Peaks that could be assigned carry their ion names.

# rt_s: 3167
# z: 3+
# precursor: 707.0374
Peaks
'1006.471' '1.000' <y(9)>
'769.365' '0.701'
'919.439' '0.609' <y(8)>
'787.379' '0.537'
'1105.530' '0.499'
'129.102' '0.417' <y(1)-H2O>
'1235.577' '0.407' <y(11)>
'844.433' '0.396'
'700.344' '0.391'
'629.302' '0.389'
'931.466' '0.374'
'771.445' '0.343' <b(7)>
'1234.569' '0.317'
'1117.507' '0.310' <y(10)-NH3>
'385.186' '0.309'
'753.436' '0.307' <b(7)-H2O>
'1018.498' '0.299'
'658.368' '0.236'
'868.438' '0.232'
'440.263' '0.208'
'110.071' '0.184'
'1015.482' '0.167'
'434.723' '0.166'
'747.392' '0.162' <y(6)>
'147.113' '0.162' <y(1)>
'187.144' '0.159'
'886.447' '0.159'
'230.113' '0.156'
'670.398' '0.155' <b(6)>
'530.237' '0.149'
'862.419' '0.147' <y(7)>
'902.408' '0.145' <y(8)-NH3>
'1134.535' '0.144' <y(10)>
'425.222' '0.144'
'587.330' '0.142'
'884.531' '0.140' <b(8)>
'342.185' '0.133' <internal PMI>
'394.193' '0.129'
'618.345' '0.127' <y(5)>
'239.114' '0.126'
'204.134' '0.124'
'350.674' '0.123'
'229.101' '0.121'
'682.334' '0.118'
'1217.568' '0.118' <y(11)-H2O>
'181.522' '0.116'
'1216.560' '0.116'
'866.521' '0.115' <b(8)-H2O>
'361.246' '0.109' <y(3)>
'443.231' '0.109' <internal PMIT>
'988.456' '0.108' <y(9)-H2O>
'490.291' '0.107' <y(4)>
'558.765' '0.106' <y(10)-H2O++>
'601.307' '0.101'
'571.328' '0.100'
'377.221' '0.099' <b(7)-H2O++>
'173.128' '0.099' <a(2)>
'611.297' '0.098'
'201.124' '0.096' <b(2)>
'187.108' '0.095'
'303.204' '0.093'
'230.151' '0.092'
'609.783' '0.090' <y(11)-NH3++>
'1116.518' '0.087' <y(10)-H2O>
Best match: VTKPMITITQSGDEQETLK [99%]
Mods: none; Molecular formula: C90H155N23O33S; Matched intensity: 43%; Backbone bonds with an ion: 13 of 18; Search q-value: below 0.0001

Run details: The analysed material came from Toxoplasma gondii ME49. Sample details: strain: ME49; extract: in-gel tryptic digest. Proteins were proteolysed with trypsin. MS used: Orbitrap Eclipse.